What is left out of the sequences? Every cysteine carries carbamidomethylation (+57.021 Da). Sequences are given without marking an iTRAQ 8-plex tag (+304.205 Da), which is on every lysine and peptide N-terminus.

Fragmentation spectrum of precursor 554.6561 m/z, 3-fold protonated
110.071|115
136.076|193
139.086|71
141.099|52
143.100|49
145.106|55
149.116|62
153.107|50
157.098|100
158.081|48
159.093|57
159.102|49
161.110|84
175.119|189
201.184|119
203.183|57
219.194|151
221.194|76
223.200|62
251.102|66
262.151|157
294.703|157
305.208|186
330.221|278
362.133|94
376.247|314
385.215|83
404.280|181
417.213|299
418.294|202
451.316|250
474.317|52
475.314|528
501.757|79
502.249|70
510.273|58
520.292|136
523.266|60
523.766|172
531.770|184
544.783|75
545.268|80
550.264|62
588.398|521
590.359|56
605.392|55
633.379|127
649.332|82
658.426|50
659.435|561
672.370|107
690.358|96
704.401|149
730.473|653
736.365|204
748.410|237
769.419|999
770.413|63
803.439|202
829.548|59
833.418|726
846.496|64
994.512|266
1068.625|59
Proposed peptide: AVIAAVPSVEM(ox)VR, probability 0.99
PTMs: oxidation on M11 | Molecular formula: C66[13C]7H128N19[15N]O21S | Error: -1.4 ppm | Matched intensity: 50% | Backbone bonds with an ion: 10 of 12 | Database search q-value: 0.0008 | Precursor neutral mass: 1660.946 Da | Residues whose order the peaks leave open: E10-V12
Peak identities:
110.071|115 <none>
136.076|193 <none>
139.086|71 <none>
141.099|52 <none>
143.100|49 <none>
145.106|55 <none>
149.116|62 <none>
153.107|50 <none>
157.098|100 <none>
158.081|48 <none>
159.093|57 <none>
159.102|49 <none>
161.110|84 <none>
175.119|189 <y1>
201.184|119 <none>
203.183|57 <none>
219.194|151 <none>
221.194|76 <none>
223.200|62 <none>
251.102|66 <none>
262.151|157 <none>
294.703|157 <none>
305.208|186 <none>
330.221|278 <none>
362.133|94 <none>
376.247|314 <b1>
385.215|83 <y7-CH4SO²⁺>
404.280|181 <none>
417.213|299 <y7²⁺>
418.294|202 <none>
451.316|250 <none>
474.317|52 <none>
475.314|528 <b2>
501.757|79 <none>
502.249|70 <none>
510.273|58 <none>
520.292|136 <none>
523.266|60 <none>
523.766|172 <none>
531.770|184 <none>
544.783|75 <none>
545.268|80 <none>
550.264|62 <y4>
588.398|521 <b3>
590.359|56 <none>
605.392|55 <none>
633.379|127 <none>
649.332|82 <y5>
658.426|50 <none>
659.435|561 <b4>
672.370|107 <y6-CH4SO>
690.358|96 <none>
704.401|149 <none>
730.473|653 <b5>
736.365|204 <y6>
748.410|237 <none>
769.419|999 <y7-CH4SO>
770.413|63 <none>
803.439|202 <none>
829.548|59 <b6>
833.418|726 <y7>
846.496|64 <none>
994.512|266 <none>
1068.625|59 <none>

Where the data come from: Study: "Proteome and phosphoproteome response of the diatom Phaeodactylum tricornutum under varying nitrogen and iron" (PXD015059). The sample is from Phaeodactylum tricornutum. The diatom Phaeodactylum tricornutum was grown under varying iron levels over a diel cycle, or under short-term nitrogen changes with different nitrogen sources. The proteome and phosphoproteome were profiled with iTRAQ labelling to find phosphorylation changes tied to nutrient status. Sample details: material: cells. Digestion: trypsin. The spectra were recorded on LTQ Orbitrap Velos.